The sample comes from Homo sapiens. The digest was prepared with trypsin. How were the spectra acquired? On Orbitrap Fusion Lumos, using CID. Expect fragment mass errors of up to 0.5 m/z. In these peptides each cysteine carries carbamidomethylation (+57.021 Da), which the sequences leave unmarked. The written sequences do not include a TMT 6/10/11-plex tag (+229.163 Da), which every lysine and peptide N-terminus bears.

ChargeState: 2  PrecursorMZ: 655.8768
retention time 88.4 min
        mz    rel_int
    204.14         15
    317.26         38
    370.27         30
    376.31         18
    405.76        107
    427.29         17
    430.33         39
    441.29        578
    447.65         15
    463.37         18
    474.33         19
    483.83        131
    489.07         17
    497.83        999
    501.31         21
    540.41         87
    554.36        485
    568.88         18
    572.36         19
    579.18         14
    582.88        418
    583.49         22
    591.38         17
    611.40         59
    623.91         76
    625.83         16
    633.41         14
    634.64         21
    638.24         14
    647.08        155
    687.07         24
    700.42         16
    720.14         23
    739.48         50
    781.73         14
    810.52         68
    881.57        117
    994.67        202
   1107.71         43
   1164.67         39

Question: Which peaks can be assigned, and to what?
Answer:
204.14	y(2)
317.26	y(3)
430.33	y(4)
501.31	y(5)
474.33	b(2)
611.40	b(3)
739.48	b(4)
810.52	b(5)
405.76	b(5)²⁺
881.57	b(6)
441.29	b(6)²⁺
994.67	b(7)
497.83	b(7)²⁺
1107.71	b(8)
554.36	b(8)²⁺
1164.67	b(9)
582.88	b(9)²⁺
583.49	a(3)
647.08	parent-H2O²⁺

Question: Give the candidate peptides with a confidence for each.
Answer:
1) LMHQAALLGQ (confidence 99%)

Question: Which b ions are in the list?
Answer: b2, b3, b4, b5, b6, b7, b8 and b9.